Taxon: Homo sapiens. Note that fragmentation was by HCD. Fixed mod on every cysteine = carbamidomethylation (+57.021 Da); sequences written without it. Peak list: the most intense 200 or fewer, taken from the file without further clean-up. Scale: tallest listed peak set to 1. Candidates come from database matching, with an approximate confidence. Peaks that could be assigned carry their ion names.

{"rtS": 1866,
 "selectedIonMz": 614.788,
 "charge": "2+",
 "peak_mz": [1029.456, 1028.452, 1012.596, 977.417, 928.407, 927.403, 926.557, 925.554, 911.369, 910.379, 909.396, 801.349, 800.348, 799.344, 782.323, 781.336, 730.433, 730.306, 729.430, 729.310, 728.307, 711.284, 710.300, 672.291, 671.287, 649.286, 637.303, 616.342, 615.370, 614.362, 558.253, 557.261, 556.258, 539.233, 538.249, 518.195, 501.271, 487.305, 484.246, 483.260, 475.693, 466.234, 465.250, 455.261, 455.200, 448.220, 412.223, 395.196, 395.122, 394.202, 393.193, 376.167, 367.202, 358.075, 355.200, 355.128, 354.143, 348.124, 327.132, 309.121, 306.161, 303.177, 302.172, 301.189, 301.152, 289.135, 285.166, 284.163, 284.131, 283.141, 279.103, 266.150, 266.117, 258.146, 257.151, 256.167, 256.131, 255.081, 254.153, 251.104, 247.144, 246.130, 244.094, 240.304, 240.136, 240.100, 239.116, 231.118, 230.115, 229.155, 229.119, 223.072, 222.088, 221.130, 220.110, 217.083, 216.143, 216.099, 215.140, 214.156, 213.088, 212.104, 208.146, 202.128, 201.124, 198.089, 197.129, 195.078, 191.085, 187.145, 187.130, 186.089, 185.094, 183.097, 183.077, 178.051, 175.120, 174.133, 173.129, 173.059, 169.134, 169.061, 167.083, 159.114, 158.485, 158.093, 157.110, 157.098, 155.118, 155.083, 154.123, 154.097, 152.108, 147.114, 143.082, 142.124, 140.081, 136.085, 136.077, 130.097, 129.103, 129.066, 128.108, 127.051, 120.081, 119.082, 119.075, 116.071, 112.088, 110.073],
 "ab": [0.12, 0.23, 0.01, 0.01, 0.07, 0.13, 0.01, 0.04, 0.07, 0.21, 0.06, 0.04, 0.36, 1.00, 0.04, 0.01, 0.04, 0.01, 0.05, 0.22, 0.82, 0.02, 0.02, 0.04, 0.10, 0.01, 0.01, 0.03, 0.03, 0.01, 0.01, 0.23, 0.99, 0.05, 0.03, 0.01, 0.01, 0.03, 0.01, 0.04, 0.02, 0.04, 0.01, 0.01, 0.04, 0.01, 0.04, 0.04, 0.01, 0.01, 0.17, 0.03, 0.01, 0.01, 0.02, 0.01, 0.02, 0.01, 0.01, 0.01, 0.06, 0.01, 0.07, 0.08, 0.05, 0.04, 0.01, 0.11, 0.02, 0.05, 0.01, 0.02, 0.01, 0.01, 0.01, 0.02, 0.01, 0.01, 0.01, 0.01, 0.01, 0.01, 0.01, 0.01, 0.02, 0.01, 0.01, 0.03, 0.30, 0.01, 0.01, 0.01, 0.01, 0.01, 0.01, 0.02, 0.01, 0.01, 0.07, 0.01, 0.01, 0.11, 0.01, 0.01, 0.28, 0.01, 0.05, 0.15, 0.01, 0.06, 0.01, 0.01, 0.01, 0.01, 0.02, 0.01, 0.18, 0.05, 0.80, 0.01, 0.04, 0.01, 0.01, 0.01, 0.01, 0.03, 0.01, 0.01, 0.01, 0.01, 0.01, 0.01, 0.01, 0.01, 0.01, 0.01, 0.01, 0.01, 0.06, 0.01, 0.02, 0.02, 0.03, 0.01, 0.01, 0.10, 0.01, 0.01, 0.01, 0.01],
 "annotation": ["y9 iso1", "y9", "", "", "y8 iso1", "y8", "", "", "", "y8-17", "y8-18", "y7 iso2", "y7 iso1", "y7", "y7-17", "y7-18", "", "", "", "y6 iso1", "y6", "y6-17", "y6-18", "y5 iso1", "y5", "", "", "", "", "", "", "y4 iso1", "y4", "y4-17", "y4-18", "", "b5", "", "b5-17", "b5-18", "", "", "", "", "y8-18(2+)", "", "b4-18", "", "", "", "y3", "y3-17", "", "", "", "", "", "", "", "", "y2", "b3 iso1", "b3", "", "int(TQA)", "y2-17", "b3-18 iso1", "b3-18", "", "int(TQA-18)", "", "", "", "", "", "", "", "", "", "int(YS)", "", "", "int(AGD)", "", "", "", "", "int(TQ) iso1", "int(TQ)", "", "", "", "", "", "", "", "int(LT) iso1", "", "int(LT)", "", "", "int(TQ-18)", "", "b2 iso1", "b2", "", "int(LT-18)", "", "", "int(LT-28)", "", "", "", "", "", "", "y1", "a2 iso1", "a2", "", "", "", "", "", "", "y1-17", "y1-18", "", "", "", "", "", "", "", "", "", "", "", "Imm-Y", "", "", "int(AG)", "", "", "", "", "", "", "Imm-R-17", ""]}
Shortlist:
  SLTQAGDYSMR, probability 0.99
Theoretical neutral mass: 1227.5554 Da
Source protein: Tenascin-X (TNXB, P22105)
Location: 4109-4119
Protein's organism: Homo sapiens
Order taken from the database: S1-L2